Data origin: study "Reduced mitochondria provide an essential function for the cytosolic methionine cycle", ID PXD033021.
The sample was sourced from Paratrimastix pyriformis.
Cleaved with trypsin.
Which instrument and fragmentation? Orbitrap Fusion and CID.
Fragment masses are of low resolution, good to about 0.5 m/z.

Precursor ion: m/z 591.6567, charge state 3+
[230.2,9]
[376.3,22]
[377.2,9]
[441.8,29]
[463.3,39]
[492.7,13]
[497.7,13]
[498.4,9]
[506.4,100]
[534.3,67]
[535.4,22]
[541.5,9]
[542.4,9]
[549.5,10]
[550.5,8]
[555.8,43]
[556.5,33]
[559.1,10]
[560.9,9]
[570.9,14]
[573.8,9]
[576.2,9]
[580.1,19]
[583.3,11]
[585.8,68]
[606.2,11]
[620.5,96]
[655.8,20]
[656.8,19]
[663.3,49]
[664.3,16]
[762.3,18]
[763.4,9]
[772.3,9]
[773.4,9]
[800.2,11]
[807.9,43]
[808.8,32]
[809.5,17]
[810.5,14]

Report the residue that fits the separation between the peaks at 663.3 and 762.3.
The gap amounts to 99.0; the matching residue is valine (V) at residue mass 99.1.

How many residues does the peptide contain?
The peptide has 11 residues.

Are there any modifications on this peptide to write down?
Modified: yes (a TMT 6/10/11-plex tag on the N-terminus and a TMT 6/10/11-plex tag on K11).

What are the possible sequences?
[TMT6plex]-RHETEEVEASK[TMT6plex]
How sure: high, 99%

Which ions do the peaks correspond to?
y1+ 376.3, b5++ 441.8, y2+ 463.3, b6++ 506.4, y3+ 534.3, y3+ iso1 535.4, b7++ 555.8, p-H2O+++ 585.8, b8++ 620.5, b9++ 655.8, y4+ 663.3, y4+ iso1 664.3, y5+ 762.3, y5+ iso1 763.4

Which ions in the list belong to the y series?
y1, y2, y3, y4 and y5.

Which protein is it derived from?
Store-operated calcium entry-associated regulatory factor (PAPYR_746, A0ABQ8UUC9), residues 144 to 154.